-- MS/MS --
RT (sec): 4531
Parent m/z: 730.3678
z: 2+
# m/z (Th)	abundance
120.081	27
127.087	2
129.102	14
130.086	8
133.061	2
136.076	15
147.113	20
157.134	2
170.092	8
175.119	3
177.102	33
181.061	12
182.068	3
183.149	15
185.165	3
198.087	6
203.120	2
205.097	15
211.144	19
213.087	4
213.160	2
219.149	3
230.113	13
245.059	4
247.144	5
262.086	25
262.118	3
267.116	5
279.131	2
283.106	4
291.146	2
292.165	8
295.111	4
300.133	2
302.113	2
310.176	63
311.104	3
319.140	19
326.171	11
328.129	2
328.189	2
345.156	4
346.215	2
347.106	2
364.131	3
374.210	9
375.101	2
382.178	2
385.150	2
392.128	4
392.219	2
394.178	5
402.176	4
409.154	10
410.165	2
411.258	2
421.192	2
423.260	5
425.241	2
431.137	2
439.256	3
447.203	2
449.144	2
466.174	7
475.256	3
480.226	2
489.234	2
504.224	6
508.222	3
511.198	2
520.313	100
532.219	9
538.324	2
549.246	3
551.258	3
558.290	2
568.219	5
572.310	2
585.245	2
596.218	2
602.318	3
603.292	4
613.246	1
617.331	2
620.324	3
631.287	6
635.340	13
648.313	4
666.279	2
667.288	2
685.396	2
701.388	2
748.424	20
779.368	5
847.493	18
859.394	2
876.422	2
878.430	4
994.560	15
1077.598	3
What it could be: {"GFNM(ox)FVLDPIYK": "99%"}
PTMs: oxidation on M4 | Elemental formula: C70H102N14O18S | Bond coverage: 10 of 11 | Protein: Elongation factor 2 (PTSG_10759, F2UQA6) | Position in protein: 270-281 | Species: Salpingoeca rosetta
Peaks accounted for:
120.081: Imm-F
129.102: y1-H2O
130.086: y1-NH3
136.076: Imm-Y
147.113: y1
177.102: a2
183.149: int PI-CO
185.165: int VL-CO
205.097: b2
211.144: int PI
213.087: int DP
213.160: int VL
219.149: int FV-CO
247.144: int FV
262.086: int NM(ox)
262.118: int FN
267.116: int M(ox)F-CO
291.146: a3
292.165: y2-H2O
295.111: int M(ox)F
302.113: b3-NH3
310.176: y2
319.140: b3
326.171: int LDP
328.189: int VLD
374.210: int PIY
394.178: int M(ox)FV
402.176: b4-CH4SO
409.154: int FNM(ox)
423.260: y3
425.241: int VLDP
439.256: int LDPI
466.174: b4
475.256: int FVLD
489.234: int DPIY
508.222: int NM(ox)FV
520.313: y4
549.246: b5-CH4SO
585.245: a5
596.218: b5-NH3
613.246: b5
617.331: y5-H2O
635.340: y5
648.313: b6-CH4SO
748.424: y6
847.493: y7
876.422: b8-CH4SO
994.560: y8
1077.598: y9-CH4SO

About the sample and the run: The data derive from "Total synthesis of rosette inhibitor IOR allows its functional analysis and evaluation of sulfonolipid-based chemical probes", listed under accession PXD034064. Protein cleavage by trypsin.